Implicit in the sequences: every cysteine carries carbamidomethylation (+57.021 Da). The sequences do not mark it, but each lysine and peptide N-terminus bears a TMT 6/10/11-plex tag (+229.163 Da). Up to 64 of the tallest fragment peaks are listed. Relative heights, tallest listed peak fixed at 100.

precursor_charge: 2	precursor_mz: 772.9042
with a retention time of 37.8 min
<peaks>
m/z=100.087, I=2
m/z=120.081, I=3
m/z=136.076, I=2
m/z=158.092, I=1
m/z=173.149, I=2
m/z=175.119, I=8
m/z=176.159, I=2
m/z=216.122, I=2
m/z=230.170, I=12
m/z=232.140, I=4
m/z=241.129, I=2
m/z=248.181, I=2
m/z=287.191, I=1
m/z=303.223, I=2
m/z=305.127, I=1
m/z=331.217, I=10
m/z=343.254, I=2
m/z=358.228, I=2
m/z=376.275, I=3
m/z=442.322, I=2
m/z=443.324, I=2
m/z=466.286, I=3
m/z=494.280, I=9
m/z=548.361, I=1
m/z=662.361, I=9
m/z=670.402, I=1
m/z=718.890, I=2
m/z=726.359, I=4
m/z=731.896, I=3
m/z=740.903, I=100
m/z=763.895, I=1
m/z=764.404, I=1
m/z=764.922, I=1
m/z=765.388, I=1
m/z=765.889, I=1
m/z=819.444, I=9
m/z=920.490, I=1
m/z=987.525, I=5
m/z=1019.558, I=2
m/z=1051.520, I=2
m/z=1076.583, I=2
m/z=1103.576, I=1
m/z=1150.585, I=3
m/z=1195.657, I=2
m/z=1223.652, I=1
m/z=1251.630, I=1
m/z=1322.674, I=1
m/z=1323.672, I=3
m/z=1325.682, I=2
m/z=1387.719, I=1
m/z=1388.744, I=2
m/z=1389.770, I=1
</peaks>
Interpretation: TYPLDTVGFM[+15.9949]R 0.99
Mods: oxidation on M10 | Monoisotopic mass: 1543.7908 Da | Intensity explained: 79% | Cleavages seen: 8 of 10 | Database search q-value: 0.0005 | Species: Oceanidesulfovibrio marinus | Order taken from the database: P3-D5
Peak identities:
<peaks>
m/z=100.087, I=2 "unknown"
m/z=120.081, I=3 "F immonium"
m/z=136.076, I=2 "Y immonium"
m/z=158.092, I=1 "y1-NH3"
m/z=173.149, I=2 "unknown"
m/z=175.119, I=8 "y1"
m/z=176.159, I=2 "unknown"
m/z=216.122, I=2 "unknown"
m/z=230.170, I=12 "whole tag"
m/z=232.140, I=4 "unknown"
m/z=241.129, I=2 "unknown"
m/z=248.181, I=2 "unknown"
m/z=287.191, I=1 "unknown"
m/z=303.223, I=2 "a1"
m/z=305.127, I=1 "y2-NH3"
m/z=331.217, I=10 "b1"
m/z=343.254, I=2 "unknown"
m/z=358.228, I=2 "unknown"
m/z=376.275, I=3 "unknown"
m/z=442.322, I=2 "unknown"
m/z=443.324, I=2 "unknown"
m/z=466.286, I=3 "a2"
m/z=494.280, I=9 "b2"
m/z=548.361, I=1 "unknown"
m/z=662.361, I=9 "y6-CH4SO"
m/z=670.402, I=1 "unknown"
m/z=718.890, I=2 "unknown"
m/z=726.359, I=4 "y6"
m/z=731.896, I=3 "unknown"
m/z=740.903, I=100 "p-CH4SO++"
m/z=763.895, I=1 "p-H2O++"
m/z=764.404, I=1 "unknown"
m/z=764.922, I=1 "unknown"
m/z=765.388, I=1 "unknown"
m/z=765.889, I=1 "unknown"
m/z=819.444, I=9 "b5"
m/z=920.490, I=1 "b6"
m/z=987.525, I=5 "y9-CH4SO"
m/z=1019.558, I=2 "b7"
m/z=1051.520, I=2 "y9"
m/z=1076.583, I=2 "b8"
m/z=1103.576, I=1 "unknown"
m/z=1150.585, I=3 "y10-CH4SO"
m/z=1195.657, I=2 "a9"
m/z=1223.652, I=1 "b9"
m/z=1251.630, I=1 "unknown"
m/z=1322.674, I=1 "unknown"
m/z=1323.672, I=3 "unknown"
m/z=1325.682, I=2 "unknown"
m/z=1387.719, I=1 "unknown"
m/z=1388.744, I=2 "unknown"
m/z=1389.770, I=1 "unknown"
</peaks>

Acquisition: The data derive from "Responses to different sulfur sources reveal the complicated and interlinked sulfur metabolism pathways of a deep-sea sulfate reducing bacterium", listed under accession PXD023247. Source organism: Oceanidesulfovibrio marinus. Sample conditions: run type: fraction series; strain: CS1; material: cells. The protease here was trypsin. Note that the data were acquired on Q Exactive Plus with HCD fragmentation.